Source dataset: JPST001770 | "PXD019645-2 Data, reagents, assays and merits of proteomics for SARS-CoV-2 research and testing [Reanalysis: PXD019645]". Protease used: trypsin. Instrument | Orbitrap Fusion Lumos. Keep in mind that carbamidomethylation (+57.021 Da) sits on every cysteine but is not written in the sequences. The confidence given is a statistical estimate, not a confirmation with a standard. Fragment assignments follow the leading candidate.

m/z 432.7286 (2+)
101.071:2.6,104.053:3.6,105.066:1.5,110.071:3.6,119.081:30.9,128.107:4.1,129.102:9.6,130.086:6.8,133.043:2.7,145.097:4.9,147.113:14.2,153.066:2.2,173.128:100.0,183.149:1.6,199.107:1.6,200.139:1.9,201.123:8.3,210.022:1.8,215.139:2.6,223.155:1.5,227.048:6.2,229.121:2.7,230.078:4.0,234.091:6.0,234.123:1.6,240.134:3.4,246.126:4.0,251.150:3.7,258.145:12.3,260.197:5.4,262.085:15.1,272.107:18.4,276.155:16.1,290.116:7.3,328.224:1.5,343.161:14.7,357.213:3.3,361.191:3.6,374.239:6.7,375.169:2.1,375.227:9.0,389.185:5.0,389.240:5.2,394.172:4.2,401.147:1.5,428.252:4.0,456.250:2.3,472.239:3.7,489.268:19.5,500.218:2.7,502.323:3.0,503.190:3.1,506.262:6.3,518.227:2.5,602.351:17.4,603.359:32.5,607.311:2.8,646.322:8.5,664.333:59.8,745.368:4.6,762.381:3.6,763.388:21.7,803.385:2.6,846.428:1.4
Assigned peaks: immonium M (104.053), y1-H2O (129.102), y1-NH3 (130.086), y1 (147.113), a2 (173.128), b2 (201.123), b3-H2O (240.134), b3 (258.145), internal GTM-H2O (272.107), y2 (276.155), internal GTM (290.116), y3-H2O (357.213), y3 (375.227), internal GTMV (389.185), y4 (506.262), y5 (607.311), y6-H2O (646.322), y6 (664.333)
Sequence: SIGTMVEK (confidence 99%)
Monoisotopic mass: 863.4423 Da
Precursor mass error: +0.5 ppm
Backbone bonds with an ion: 6 of 7
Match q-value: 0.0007
Neutral mass: 863.443 Da
Order not shown by the fragments: S1-I2
Likely co-fragmented peptide: TCLDNLK (2+), giving y2 (260.197), b2 (262.085), y3 (374.239), b3 (375.169), y4 (489.268), y5 (602.351), y6 (762.381)